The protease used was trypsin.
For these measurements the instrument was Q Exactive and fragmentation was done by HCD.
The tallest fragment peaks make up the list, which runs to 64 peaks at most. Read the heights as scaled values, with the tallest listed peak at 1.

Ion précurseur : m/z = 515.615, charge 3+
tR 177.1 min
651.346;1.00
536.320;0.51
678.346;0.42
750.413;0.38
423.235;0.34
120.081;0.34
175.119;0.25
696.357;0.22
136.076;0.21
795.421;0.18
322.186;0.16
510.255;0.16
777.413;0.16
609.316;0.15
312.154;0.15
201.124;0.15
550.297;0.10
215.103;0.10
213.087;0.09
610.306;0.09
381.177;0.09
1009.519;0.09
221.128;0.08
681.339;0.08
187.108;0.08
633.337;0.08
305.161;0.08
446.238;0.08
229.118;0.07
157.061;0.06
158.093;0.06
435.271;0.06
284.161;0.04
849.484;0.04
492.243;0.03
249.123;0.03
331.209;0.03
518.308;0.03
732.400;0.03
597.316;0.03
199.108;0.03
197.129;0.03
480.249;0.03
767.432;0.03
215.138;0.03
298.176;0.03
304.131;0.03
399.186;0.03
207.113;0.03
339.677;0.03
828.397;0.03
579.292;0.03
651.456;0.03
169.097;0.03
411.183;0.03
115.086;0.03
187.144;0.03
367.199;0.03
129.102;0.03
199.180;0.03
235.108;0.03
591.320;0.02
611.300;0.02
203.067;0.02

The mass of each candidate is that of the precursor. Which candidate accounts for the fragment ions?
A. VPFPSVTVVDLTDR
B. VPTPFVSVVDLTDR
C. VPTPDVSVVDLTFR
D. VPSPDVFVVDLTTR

Candidate C, VPTPDVSVVDLTFR. Matched b and y ions stand at 2 for A, 3 for B, 13 for C and 3 for D.

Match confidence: very strong, 98%
What each peak is:
651.346,y5+
536.320,y4+
678.346,b7-H2O+
750.413,y6+
423.235,y3+
120.081,F immonium
175.119,y1+
696.357,b7+
795.421,b8+
322.186,y2+
510.255,b5+
777.413,b8-H2O+
312.154,int(PDV)
201.124,int(DL-CO)
215.103,int(DV)
213.087,int(PD)
1009.519,b10+
221.128,int(TF-CO)
187.108,int(VS)
633.337,y5-H2O+
305.161,y2-NH3+
229.118,int(DL)
158.093,y1-NH3+
849.484,y7+
492.243,b5-H2O+
249.123,int(TF)
518.308,y4-H2O+
732.400,y6-H2O+
199.108,int(PT)
197.129,b2+
767.432,a8+
215.138,int(LT)
298.176,b3+
399.186,int(PDVS)
169.097,int(VS-H2O)
187.144,int(LT-CO)
367.199,y6-NH3++